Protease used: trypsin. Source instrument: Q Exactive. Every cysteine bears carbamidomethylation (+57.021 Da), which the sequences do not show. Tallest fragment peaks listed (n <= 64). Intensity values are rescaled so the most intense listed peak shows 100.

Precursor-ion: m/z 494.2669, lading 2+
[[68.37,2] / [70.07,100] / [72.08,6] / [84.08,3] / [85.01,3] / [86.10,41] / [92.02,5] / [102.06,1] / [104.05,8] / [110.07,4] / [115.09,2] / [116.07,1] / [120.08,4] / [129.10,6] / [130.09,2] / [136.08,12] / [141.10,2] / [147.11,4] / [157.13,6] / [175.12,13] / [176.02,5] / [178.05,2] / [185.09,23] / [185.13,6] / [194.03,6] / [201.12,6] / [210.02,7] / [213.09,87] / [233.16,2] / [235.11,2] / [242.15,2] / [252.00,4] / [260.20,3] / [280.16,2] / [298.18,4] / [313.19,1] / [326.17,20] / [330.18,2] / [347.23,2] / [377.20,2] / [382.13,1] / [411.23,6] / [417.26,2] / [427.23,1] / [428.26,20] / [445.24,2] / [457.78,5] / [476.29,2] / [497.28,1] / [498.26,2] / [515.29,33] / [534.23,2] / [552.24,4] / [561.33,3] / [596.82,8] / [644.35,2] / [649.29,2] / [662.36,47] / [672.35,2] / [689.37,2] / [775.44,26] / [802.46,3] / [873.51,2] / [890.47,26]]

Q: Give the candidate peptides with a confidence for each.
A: PDIFSPGVR
Conf.: confident

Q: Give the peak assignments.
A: 70.07: immonium P; 72.08: immonium V; 86.10: immonium L/I; 120.08: immonium F; 175.12: y1; 185.09: a2; 213.09: b2; 235.11: int(FS); 298.18: a3; 326.17: b3; 411.23: y4-NH3; 428.26: y4; 445.24: int(IFSP); 497.28: y5-H2O; 498.26: y5-NH3; 515.29: y5; 644.35: y6-H2O; 662.36: y6; 775.44: y7; 890.47: y8

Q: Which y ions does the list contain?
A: y1, y4, y5, y6, y7 and y8.

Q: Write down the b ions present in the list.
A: b2 and b3.

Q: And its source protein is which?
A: Clustered mitochondria protein homolog (CLUH, O75153, Homo sapiens), residues 719 to 727 (not unique: other genes encoding it, 1).

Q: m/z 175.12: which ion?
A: Ion: y1. m/z: 175.12. Corresponds to the last residue (R), charge 1+.